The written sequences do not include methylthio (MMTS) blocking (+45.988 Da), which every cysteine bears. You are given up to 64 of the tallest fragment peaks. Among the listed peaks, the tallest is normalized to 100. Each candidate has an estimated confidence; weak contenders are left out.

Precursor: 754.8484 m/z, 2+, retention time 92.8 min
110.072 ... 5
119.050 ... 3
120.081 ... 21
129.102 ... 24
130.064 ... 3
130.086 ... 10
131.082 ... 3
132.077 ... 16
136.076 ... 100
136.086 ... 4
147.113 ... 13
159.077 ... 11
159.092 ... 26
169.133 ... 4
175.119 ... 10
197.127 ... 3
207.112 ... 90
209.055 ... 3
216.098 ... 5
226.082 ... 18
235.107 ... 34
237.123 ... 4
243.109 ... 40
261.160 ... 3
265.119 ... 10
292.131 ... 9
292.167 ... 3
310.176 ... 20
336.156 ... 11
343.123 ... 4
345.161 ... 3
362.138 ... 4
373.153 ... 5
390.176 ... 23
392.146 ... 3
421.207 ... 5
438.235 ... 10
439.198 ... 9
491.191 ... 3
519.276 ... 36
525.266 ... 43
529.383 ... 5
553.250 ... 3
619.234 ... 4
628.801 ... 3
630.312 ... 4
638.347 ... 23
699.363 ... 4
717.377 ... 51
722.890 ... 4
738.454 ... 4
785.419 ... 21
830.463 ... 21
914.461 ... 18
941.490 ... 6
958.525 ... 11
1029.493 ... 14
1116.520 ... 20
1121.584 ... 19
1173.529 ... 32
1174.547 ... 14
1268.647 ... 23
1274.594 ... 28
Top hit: AYTGSDEFLSQYK
Confidence: very high, 99%
Not ruled out: none found
Modifications: none
Species: Saccharomyces cerevisiae
Observed mass: 1507.682 Da
Residues whose order the peaks leave open: A1-Y2
Peak assignments: imm. Y (136.08) | a2 (207.11) | y4 (525.27) | b2 (235.11) | y11 (1274.59) | y1-H2O (129.10) | y5 (638.35) | y6 (785.42) | imm. F (120.08) | y2 (310.18) | y9 (1116.52) | y7 (914.46) | y8 (1029.49) | y1 (147.11) | internal-TG (159.08) | b3 (336.16) | y3 (438.24) | internal-YT (265.12) | y1-NH3 (130.09) | internal-QY (292.13) | internal-SQ (216.10) | y3-NH3 (421.21) | internal-YT-CO (237.12) | internal-TG-CO (131.08) | internal-FL (261.16) | internal-DEF (392.15) | y2-H2O (292.17)

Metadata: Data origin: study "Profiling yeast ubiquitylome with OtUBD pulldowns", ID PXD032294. Species: Saccharomyces cerevisiae. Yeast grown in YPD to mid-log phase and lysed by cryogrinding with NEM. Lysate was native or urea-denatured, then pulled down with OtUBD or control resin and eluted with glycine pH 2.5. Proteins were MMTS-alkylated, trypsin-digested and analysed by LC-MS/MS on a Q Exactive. Conditions of this sample: material: whole cell lysate, affinity pulldown eluate; medium: YPD; time: mid-exponential phase. Enzymatic digestion was performed using trypsin. Run on Q Exactive.